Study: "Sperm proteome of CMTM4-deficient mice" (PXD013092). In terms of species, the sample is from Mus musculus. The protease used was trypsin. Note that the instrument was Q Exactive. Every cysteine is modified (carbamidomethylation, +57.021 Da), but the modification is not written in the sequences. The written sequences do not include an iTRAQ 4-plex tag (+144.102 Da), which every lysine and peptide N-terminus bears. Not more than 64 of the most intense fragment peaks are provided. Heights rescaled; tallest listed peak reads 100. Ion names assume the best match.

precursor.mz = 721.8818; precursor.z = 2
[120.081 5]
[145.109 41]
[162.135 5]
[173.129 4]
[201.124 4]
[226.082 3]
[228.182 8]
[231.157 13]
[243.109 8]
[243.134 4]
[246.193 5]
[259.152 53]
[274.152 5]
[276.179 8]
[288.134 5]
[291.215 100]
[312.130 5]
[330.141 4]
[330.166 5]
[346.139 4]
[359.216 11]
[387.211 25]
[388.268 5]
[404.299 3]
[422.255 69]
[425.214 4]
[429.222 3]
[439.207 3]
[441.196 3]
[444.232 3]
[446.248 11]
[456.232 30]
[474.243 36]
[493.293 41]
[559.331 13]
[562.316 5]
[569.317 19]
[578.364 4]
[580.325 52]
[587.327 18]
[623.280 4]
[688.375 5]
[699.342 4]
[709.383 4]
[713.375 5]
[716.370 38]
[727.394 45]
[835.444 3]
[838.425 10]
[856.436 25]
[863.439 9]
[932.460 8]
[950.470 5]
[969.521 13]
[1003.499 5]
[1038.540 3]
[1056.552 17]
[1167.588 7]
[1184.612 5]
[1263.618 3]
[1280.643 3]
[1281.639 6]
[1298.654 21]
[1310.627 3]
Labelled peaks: 291.22 y1 +K, 422.26 y2 +M, 493.29 y3 +A, 580.33 y4 +S, 727.39 y5 +F, 856.44 y6 +E, 969.52 y7 +L, 1056.55 y8 +S, 1184.61 y9 +Q, 259.15 b1 +N, 387.21 b2 +Q, 474.24 b3 +S, 587.33 b4 +L, 716.37 b5 +E, 863.44 b6 +F, 950.47 b7 +S, 562.32 y4-H2O, 709.38 y5-H2O, 838.43 y6-H2O, 1038.54 y8-H2O, 1167.59 y9-NH3, 456.23 b3-H2O, 569.32 b4-H2O, 699.34 b5-NH3, 932.46 b7-H2O, 1003.50 b8-H2O, 231.16 a1, 359.22 a2, 446.25 a3, 559.33 a4, 688.38 a5, 835.44 a6, 713.38 precursor-NH3²⁺, 173.13 internal-SL-CO, 201.12 internal-SL, 243.13 internal-LE, 330.17 internal-SLE, 120.08 imm. F, 145.11 cleaved tag
Leading candidate: NQSLEFSAMK
Confidence in the match: 99%
Molecular formula: C57[13C]6H103N15[15N]2O19S | Monoisotopic mass: 1441.7479 Da | Precursor mass error: +0.8 ppm | Precursor neutral mass: 1441.749 Da